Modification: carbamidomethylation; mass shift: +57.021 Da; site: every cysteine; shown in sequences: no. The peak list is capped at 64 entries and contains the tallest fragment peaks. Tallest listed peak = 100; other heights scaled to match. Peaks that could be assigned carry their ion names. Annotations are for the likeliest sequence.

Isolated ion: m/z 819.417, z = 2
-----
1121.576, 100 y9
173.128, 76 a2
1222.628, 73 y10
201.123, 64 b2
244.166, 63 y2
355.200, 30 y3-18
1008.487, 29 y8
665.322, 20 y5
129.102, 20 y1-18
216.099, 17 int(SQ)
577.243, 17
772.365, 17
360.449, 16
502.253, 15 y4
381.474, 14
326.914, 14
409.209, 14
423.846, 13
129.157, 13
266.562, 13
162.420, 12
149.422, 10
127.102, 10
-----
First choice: SLSQTLETIYEEPK
Posterior probability: 0.99
Mods: none; Backbone bonds with an ion: 7 of 13; Measured neutral mass: 1636.819 Da

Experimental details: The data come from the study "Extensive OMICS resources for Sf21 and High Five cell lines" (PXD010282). The study's record names Spodoptera frugiperda and Trichoplusia ni. Sample conditions: strain: High Five; material: cells; extract: tryptic peptides, high pH reversed-phase prefractionated; method: MaxQuant Andromeda peak list, HCD FTMS. The peptides result from digestion with trypsin. Where isotope peaks gave a fragment's charge, it was converted to its singly charged m/z.